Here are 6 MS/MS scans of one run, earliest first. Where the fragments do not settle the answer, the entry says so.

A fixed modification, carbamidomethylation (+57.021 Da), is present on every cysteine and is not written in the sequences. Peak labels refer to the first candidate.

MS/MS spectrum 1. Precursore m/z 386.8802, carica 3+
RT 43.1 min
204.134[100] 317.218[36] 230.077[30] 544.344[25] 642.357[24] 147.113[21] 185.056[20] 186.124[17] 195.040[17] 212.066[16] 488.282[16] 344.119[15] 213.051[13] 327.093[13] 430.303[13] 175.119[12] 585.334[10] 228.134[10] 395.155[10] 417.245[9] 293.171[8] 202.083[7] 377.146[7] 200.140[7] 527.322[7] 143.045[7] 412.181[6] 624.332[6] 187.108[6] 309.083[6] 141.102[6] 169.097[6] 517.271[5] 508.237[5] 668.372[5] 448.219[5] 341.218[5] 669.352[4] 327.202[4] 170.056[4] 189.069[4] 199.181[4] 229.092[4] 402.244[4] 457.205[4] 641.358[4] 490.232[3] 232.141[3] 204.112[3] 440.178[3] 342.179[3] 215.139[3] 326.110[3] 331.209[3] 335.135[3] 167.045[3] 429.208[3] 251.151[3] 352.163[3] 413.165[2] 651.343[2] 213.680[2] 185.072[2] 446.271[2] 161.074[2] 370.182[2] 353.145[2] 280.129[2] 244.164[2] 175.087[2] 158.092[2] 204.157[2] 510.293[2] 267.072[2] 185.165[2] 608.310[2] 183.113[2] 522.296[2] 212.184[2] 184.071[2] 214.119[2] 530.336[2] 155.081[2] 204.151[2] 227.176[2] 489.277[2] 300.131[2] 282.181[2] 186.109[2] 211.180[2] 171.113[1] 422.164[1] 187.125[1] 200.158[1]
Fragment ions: 175.119 is y1 +R; 402.244 is y4 +GVA; 228.134 is b2 +LN; 341.218 is b3 +I; 488.282 is b4 +F; 585.334 is b5 +P; 158.092 is y1-NH3; 200.140 is a2
ID: LNIFPDGGVAR
Confidence in the match: 0.60
Probable second peptide in the scan: DNNLLGK, charge 2, m/z 387.21; its peaks: 147.113 is y1; 204.134 is y2; 230.077 is b2; 317.218 is y3; 344.119 is b3; 430.303 is y4; 457.205 is b4; 544.344 is y5

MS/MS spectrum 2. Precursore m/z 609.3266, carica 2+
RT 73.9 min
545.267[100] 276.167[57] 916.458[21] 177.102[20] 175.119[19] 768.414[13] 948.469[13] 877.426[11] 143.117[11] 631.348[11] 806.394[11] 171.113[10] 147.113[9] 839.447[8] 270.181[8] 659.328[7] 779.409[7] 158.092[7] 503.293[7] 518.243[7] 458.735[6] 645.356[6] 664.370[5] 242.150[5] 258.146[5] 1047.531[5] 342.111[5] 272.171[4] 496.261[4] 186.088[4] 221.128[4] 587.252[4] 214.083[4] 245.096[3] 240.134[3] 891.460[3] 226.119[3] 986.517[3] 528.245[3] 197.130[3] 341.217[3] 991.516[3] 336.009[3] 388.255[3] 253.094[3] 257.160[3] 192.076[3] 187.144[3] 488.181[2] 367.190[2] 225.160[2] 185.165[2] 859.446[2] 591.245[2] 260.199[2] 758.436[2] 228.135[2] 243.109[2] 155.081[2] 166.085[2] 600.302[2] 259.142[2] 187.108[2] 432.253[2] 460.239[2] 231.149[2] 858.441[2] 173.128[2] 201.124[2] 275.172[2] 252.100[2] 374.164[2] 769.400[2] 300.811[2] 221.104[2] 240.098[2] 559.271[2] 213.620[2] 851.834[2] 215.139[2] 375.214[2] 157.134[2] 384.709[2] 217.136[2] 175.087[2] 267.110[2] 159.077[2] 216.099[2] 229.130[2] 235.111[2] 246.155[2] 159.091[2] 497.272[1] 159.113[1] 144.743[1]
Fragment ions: 175.119 is y1 +R; 272.171 is y2 +P; 496.261 is y4 +SH; 659.328 is y5 +Y; 806.394 is y6 +F; 877.426 is y7 +A; 948.469 is y8 +A; 1047.531 is y9 +V; 171.113 is b2 +GI; 270.181 is b3 +V; 341.217 is b4 +A; 158.092 is y1-NH3; 143.117 is a2; 242.150 is int(VAA)
ID: GIVAAFYSHPR
Confidence in the match: 0.99

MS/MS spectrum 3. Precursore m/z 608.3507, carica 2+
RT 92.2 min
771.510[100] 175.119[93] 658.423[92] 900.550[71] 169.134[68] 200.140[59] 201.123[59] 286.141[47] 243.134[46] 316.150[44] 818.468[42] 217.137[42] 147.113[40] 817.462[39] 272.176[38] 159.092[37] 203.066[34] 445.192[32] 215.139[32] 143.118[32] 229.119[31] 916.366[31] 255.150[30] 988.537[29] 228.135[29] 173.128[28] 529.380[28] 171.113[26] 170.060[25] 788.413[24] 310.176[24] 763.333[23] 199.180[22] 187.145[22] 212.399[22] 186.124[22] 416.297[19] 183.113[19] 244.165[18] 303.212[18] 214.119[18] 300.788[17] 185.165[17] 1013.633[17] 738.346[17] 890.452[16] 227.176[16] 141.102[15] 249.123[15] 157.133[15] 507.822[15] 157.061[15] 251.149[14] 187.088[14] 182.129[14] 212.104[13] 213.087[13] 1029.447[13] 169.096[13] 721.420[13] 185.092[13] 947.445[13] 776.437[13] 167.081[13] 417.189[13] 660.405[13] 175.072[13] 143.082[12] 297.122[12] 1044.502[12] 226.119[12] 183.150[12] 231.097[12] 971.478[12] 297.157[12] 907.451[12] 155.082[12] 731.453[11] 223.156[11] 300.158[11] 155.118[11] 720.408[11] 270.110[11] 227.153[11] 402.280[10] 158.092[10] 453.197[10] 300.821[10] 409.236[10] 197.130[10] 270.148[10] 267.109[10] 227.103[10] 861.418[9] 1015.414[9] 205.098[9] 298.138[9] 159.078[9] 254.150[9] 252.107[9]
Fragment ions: 175.119 is y1 +R; 303.212 is y2 +K; 416.297 is y3 +L; 529.380 is y4 +L; 658.423 is y5 +E; 771.510 is y6 +I; 900.550 is y7 +E; 1013.633 is y8 +L; 203.066 is b2 +SD; 316.150 is b3 +L; 445.192 is b4 +E; 158.092 is y1-NH3; 298.138 is b3-H2O; 175.072 is a2
ID: SDLEIELLKR
Confidence in the match: 0.99

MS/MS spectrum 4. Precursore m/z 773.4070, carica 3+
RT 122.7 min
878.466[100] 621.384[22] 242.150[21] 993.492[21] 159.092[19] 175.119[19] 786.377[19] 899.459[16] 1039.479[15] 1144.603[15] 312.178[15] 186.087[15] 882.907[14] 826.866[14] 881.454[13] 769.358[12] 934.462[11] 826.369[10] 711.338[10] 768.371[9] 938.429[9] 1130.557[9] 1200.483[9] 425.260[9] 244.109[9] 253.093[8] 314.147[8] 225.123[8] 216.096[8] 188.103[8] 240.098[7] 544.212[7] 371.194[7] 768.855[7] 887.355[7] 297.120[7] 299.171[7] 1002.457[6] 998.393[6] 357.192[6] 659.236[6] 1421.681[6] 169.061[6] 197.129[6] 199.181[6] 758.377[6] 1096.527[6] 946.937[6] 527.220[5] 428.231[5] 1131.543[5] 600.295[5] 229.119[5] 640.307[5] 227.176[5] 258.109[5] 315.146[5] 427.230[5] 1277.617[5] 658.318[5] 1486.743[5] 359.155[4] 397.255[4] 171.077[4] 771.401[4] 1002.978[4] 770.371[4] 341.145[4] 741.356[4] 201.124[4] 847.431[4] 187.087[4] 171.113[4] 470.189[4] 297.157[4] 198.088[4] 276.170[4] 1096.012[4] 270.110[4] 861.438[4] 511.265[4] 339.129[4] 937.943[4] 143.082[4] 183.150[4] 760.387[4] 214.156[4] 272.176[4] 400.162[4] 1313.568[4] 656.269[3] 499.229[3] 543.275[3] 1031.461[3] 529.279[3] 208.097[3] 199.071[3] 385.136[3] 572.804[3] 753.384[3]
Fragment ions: 397.255 is y3 +HLK; 1486.743 is y12; 881.454 is y14(2+) +FK; 216.096 is b2 +NT; 198.088 is b2-H2O; 199.071 is b2-NH3; 297.157 is b3-H2O; 188.103 is a2
ID: NTVEIFKFQEEENSLLHLK
Confidence in the match: 0.60
Probable second peptide in the scan: LQETAGWLLGQQLDDGSFHDPCPVIHR, charge 4, m/z 773.13; its peaks: 175.119 is y1; 242.150 is b2; 312.178 is y2; 371.194 is b3; 425.260 is y3; 543.275 is b5; 600.295 is b6; 621.384 is y5; 786.377 is b7; 878.466 is y7; 899.459 is b8; 993.492 is y8; 1130.557 is y9; 1277.617 is y10; 1421.681 is y12

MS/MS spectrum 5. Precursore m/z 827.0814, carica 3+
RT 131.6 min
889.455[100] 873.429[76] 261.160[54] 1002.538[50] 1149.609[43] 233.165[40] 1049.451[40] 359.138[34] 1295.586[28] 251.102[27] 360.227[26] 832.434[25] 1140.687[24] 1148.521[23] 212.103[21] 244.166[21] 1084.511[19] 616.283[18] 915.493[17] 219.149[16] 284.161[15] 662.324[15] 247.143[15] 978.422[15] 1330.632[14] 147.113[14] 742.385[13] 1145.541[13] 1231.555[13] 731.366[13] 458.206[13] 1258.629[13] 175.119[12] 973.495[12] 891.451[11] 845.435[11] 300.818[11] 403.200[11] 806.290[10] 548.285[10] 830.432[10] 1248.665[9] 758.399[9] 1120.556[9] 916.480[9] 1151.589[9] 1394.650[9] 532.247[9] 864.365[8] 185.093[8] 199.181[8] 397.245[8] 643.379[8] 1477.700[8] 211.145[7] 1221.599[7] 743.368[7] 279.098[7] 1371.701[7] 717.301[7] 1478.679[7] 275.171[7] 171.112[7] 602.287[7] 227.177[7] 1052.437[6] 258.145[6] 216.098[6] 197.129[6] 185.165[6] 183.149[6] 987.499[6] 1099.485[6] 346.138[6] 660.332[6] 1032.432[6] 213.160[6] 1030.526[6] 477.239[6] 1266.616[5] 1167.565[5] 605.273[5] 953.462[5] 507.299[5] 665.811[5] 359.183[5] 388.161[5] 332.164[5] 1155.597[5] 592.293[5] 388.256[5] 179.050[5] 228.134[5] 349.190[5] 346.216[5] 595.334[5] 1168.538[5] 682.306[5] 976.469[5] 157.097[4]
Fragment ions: 147.113 is y1 +K; 275.171 is y2 +Q; 388.256 is y3 +L; 548.285 is y4 +C; 662.324 is y5 +N; 832.434 is y7 +GI; 889.455 is y8 +G; 1002.538 is y9 +I; 1149.609 is y10 +F; 1248.665 is y11 +V; 279.098 is b2 +DY; 532.247 is b4 +PR; 742.385 is b6 +PI; 873.429 is b7 +M; 1084.511 is b9 +PN; 1231.555 is b10 +M[Oxidation]; 616.283 is b10(2+); 1330.632 is b11 +V; 665.811 is b11(2+); 1477.700 is b12 +F; 258.145 is y2-NH3; 953.462 is b8-NH3; 477.239 is b8-NH3(2+); 1167.565 is b10-CH4SO; 251.102 is a2; 845.435 is a7; 228.134 is int(IGG); 359.138 is int(PNM[Oxidation]); 388.161 is int(INC); 458.206 is int(PNM[Oxidation]V); 595.334 is int(PRPIM); 605.273 is int(PNM[Oxidation]VF)
ID: DYPRPIMPNM[Oxidation]VFIGGINCLQK
Confidence in the match: 0.99
Probable second peptide in the scan: FLVFVANFDENDPK, charge 2, m/z 827.91; its peaks: 244.166 is y2; 261.160 is b2; 360.227 is b3; 507.299 is b4; 717.301 is y6; 978.422 is y8; 1049.451 is y9; 1148.521 is y10; 1295.586 is y11; 1394.650 is y12

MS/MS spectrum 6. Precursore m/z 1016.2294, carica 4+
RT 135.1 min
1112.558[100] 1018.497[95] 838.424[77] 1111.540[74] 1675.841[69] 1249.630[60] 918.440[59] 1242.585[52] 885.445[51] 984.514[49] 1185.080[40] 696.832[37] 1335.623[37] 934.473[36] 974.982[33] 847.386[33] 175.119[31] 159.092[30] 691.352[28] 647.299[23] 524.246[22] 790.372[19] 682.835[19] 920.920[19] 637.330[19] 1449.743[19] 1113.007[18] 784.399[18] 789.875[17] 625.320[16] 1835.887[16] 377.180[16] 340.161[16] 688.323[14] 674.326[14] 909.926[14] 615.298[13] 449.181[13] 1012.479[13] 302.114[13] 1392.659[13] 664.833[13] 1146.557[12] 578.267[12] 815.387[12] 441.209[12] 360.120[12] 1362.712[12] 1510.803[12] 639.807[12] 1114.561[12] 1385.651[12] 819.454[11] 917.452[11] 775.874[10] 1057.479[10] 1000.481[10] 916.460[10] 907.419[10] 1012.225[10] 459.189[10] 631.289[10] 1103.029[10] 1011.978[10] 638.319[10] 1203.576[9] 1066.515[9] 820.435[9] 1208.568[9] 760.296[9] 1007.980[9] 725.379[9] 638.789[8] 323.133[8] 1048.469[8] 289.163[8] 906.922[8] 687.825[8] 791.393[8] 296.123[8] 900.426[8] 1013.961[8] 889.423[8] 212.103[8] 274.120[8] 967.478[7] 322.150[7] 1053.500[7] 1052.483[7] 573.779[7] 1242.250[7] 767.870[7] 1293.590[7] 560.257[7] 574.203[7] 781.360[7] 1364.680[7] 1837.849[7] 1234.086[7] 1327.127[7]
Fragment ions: 175.119 is y1 +R; 377.180 is y3 +SD; 524.246 is y4 +F; 637.330 is y5 +L; 784.399 is y6 +F; 885.445 is y7 +T; 984.514 is y8 +V; 1249.630 is y10 +HQ; 625.320 is y10(2+); 1362.712 is y11 +L; 1449.743 is y12 +S; 725.379 is y12(2+); 1675.841 is y14 +PE; 838.424 is y14(2+); 1835.887 is y15 +C; 918.440 is y15(2+); 974.982 is y16(2+) +L; 1018.497 is y17(2+) +S; 1111.540 is y18(2+) +W; 1185.080 is y19(2+) +F; 1242.585 is y20(2+) +D; 1335.623 is y21(2+) +W; 212.103 is b2 +NP; 340.161 is b3 +Q; 441.209 is b4 +T; 578.267 is b5 +H; 691.352 is b6 +L; 819.454 is b7 +K; 934.473 is b8 +D; 1146.557 is b10 +PD; 573.779 is b10(2+); 1293.590 is b11 +M[Oxidation]; 647.299 is b11(2+); 1392.659 is b12 +V; 696.832 is b12(2+); 789.875 is b13(2+) +W; 847.386 is b14(2+) +D; 920.920 is b15(2+) +F; 1013.961 is b16(2+) +W; 1057.479 is b17(2+) +S; 909.926 is y15-NH3(2+); 1103.029 is y18-NH3(2+); 322.150 is b3-H2O; 323.133 is b3-NH3; 560.257 is b5-H2O; 674.326 is b6-NH3; 916.460 is b8-H2O; 917.452 is b8-NH3; 638.789 is b11-NH3(2+); 687.825 is b12-H2O(2+); 688.323 is b12-NH3(2+); 781.360 is b13-NH3(2+); 1048.469 is b17-H2O(2+); 1011.978 is parent-NH3(4+); 274.120 is int(WS); 302.114 is int(WD); 360.120 is int(PDM[Oxidation]); 449.181 is int(WDF); 459.189 is int(PDM[Oxidation]V); 760.296 is int(PDM[Oxidation]VWD); 159.092 is imm(W); 790.372 is b13(2+) isotope; 1012.225 is parent-NH3(4+) isotope; 1012.479 is parent-NH3(4+) 2nd isotope
ID: NPQTHLKDPDM[Oxidation]VWDFWSLCPESLHQVTFLFSDR
Confidence in the match: 0.99

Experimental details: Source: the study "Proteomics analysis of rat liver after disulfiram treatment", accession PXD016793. The sample was obtained from Rattus norvegicus. The sample: strain: Sprague-Dawley; material: liver; treatment: disulfiram; dose: 100 mg/kg body weight; medium: standard diet; time: 12 weeks. Proteins were subjected to digestion with trypsin. Mass spectrometer Q Exactive, fragmentation HCD.